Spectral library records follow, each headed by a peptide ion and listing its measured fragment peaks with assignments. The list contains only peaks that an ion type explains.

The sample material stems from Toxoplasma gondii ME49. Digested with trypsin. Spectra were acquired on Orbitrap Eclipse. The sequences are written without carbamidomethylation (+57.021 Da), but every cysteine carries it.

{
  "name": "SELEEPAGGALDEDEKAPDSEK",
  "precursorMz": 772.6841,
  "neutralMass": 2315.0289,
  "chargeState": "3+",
  "peaks": [[129.102, 13, "y1-H2O"], [130.086, 7, "y1-NH3"], [147.113, 11, "y1"], [186.086, 6, "int AGG"], [189.087, 44, "a2"], [199.072, 5, "b2-H2O"], [217.082, 100, "b2"], [226.119, 27, "int PAG"], [257.124, 7, "int AGGA"], [283.141, 6, "int PAGG"], [312.157, 5, "b3-H2O"], [330.167, 32, "b3"], [354.177, 20, "int PAGGA"], [363.189, 20, "y3"], [372.177, 18, "int ELE"], [429.161, 6, "int PDSE"], [441.204, 5, "b4-H2O"], [459.211, 13, "b4"], [557.250, 5, "y5-H2O"], [575.268, 59, "y5"], [646.306, 26, "y6"], [774.398, 14, "y7"], [780.856, 11, "y15 2+"], [816.375, 8, "y16 2+"], [856.396, 14, "y17-NH3 2+"], [864.902, 36, "y17 2+"], [903.440, 13, "y8"], [920.410, 7, "y18-H2O 2+"], [920.920, 19, "y18-NH3 2+"], [985.441, 8, "y19-NH3 2+"], [1018.464, 7, "y9"], [1130.495, 6, "y10-NH3"], [1147.519, 15, "y10"], [1262.546, 20, "y11"], [1263.549, 24, "y11 isotope"], [1375.625, 13, "y12"], [1376.624, 19, "y12 isotope"], [1560.712, 7, "y15"], [1561.721, 12, "y15 isotope"]]
}
Confidence: 0.99

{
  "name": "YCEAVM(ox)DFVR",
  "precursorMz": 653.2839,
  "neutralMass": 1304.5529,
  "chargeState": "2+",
  "peaks": [[120.081, 16, "immonium F"], [133.042, 8, "immonium C(cam)"], [136.075, 80, "immonium Y"], [175.119, 27, "y1"], [324.101, 34, "b2"], [361.119, 15, "int CEA"], [421.257, 22, "y3"], [619.322, 30, "y5-CH4SO"], [683.320, 31, "y5"], [718.389, 25, "y6-CH4SO"], [782.389, 36, "y6"], [789.424, 52, "y7-CH4SO"], [853.425, 63, "y7"], [918.467, 91, "y8-CH4SO"], [964.454, 16, "y8-H2O"], [982.463, 100, "y8"], [1142.510, 12, "y9"]]
}
Confidence: 0.99

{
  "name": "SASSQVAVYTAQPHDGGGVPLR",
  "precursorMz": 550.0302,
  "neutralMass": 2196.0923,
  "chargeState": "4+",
  "peaks": [[110.071, 14, "immonium H"], [131.081, 20, "a2"], [136.075, 42, "immonium Y"], [143.118, 7, "int VA-CO"], [158.093, 5, "y1-NH3"], [159.077, 11, "b2"], [171.113, 9, "int VA"], [175.119, 14, "y1"], [216.099, 8, "int SQ"], [226.120, 7, "int QP"], [235.119, 10, "int PH"], [246.109, 7, "b3"], [265.119, 12, "int YT"], [288.206, 6, "y2"], [303.129, 6, "int SSQ"], [385.259, 14, "y3"], [443.189, 12, "b5-H2O"], [454.243, 25, "y9 2+"], [461.203, 15, "b5"], [502.769, 49, "y10 2+"], [542.260, 7, "b6-H2O"], [557.794, 13, "y11-H2O 2+"], [558.288, 16, "y11-NH3 2+"], [560.269, 13, "b6"], [602.317, 10, "y12 2+"], [613.298, 13, "b7-H2O"], [631.301, 7, "b7"], [652.842, 16, "y13 2+"], [655.389, 29, "y7"], [725.378, 9, "y14-H2O 2+"], [725.865, 14, "y14-NH3 2+"], [730.376, 11, "b8"], [734.375, 21, "y14 2+"], [734.875, 24, "y14 2+ isotope"], [770.416, 28, "y8"], [783.901, 11, "y15 2+"], [810.922, 7, "y16-NH3 2+"], [907.470, 16, "y9"], [1004.529, 100, "y10"]]
}
Confidence: 0.99

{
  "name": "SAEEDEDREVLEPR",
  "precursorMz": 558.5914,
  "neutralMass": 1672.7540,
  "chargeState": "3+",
  "peaks": [[102.055, 4, "immonium E"], [131.081, 42, "a2"], [159.076, 22, "b2"], [173.092, 3, "int AE-CO"], [175.119, 9, "y1"], [201.088, 3, "int AE"], [231.097, 2, "int EE-CO"], [241.082, 4, "int EE-H2O"], [255.145, 7, "y2-NH3"], [259.094, 2, "int EE"], [270.107, 2, "b3-H2O"], [272.172, 57, "y2"], [288.118, 3, "b3"], [401.218, 3, "y3"], [449.759, 13, "y7 2+"], [507.274, 8, "y8 2+"], [514.299, 9, "y4"], [571.794, 19, "y9 2+"], [613.368, 4, "y5"], [629.307, 24, "y10 2+"], [684.821, 10, "y11-H2O 2+"], [693.829, 46, "y11 2+"], [742.402, 5, "y6"], [749.345, 26, "y12-H2O 2+"], [758.349, 100, "y12 2+"], [793.867, 19, "y13 2+"], [1061.393, 2, "b9"]]
}
Confidence: 0.99